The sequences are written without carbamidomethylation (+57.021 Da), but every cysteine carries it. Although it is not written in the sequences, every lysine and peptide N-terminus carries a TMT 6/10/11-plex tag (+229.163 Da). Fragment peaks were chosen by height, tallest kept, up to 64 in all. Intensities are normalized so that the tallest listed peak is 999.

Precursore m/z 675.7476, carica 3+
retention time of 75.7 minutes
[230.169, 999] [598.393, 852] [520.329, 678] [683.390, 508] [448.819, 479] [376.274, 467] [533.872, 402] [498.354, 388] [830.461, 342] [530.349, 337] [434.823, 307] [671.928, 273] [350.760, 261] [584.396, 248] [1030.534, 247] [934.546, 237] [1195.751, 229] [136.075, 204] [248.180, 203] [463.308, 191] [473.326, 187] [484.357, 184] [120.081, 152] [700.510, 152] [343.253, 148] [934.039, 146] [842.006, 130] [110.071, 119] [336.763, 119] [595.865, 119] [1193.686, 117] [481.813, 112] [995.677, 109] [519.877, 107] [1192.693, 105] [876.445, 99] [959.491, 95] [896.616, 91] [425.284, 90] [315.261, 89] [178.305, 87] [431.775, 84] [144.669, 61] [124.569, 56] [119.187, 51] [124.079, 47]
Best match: LKPVVAEFYGSK, 0.99
PTMs: only the fixed ones
Chemical formula: C88[13C]12H160N17[15N]3O23
Mass error: -3.4 ppm
From protein: Serotransferrin (TF, P02787)
Protein positions: 96-107
Protein's organism: Homo sapiens
Precursor neutral mass: 2024.221 Da
Residues whose order the peaks leave open: P3-V4
Fragment assignments:
230.17	tag ion
598.39	b7++
520.33	y3
683.39	y4
448.82	b4++
376.27	y1
533.87	b6++
498.35	b5++
830.46	y5
671.93	b8++
350.76	b2++
1030.53	y7
136.08	immonium Y
463.31	y2
120.08	immonium F
700.51	b2
343.25	b1
842.01	y11++
959.49	y6
315.26	a1

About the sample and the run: Species listed for the study: Homo sapiens and Mus musculus. Conditions of this sample: method: TMT isobaric labelling, high pH reversed-phase fractionation, nanoLC-MS/MS DDA; fraction: fraction 7. Proteins were cut into peptides with trypsin. Fragmentation was done with HCD.